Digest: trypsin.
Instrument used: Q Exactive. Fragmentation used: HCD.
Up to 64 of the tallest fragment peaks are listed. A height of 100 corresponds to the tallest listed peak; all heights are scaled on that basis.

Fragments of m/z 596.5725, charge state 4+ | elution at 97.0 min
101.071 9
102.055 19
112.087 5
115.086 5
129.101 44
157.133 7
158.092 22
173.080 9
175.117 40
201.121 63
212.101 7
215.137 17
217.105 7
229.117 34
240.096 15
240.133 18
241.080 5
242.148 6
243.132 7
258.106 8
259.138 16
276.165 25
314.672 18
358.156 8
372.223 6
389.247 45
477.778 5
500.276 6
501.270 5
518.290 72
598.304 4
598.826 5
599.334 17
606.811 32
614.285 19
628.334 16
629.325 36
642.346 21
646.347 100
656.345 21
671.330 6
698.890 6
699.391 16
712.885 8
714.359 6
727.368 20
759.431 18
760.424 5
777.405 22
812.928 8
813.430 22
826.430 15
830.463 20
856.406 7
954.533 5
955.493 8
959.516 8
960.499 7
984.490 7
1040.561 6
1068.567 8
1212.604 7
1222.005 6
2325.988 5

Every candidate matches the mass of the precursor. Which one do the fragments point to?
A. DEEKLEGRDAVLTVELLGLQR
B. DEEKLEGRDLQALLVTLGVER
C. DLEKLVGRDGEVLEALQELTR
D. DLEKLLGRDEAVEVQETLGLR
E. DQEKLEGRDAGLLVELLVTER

Candidate C: DLEKLVGRDGEVLEALQELTR. Matched b and y ion counts: 1 for A, 2 for B, 17 for C, 5 for D and 2 for E.

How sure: very high
Fragment ions:
175.117 → y1+
276.165 → y2+
389.247 → y3+
518.290 → y4+
646.347 → y5+
759.431 → y6+
830.463 → y7+
959.516 → y8+
229.117 → b2+
358.156 → b3+
599.334 → b5+
1212.604 → b11+
606.811 → b11++
656.345 → b12++
712.885 → b13++
777.405 → b14++
812.928 → b15++
158.092 → y1-NH3+
259.138 → y2-NH3+
372.223 → y3-NH3+
500.276 → y4-H2O+
628.334 → y5-H2O+
629.325 → y5-NH3+
314.672 → y5-H2O++
642.346 → y11-NH3++
598.304 → b11-NH3++
201.121 → a2+
215.137 → internal LT
240.096 → internal QE-H2O
242.148 → internal LQ
243.132 → internal LE
258.106 → internal QE
101.071 → Imm-Q
102.055 → Imm-E
112.087 → Imm-R-NH3